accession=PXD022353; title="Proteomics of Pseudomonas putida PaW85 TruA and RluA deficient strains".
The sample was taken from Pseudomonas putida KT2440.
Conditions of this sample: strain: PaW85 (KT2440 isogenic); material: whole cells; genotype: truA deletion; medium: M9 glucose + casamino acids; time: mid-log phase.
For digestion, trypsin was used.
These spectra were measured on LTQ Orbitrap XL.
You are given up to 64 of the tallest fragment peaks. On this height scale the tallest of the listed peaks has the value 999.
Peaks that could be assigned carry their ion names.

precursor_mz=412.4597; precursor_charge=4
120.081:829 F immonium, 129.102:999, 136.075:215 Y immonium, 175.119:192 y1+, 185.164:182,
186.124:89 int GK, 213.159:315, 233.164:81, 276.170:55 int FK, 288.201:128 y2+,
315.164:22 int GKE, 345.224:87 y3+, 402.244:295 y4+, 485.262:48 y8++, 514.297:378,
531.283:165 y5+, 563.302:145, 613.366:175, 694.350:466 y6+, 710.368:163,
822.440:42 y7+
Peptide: SGKEEFFKYEGGLR (high, 99%)
Molecular formula: C75H111N19O23; Error: -0.2 ppm; Intensity explained: 52%; Cleavages seen: 8 of 13; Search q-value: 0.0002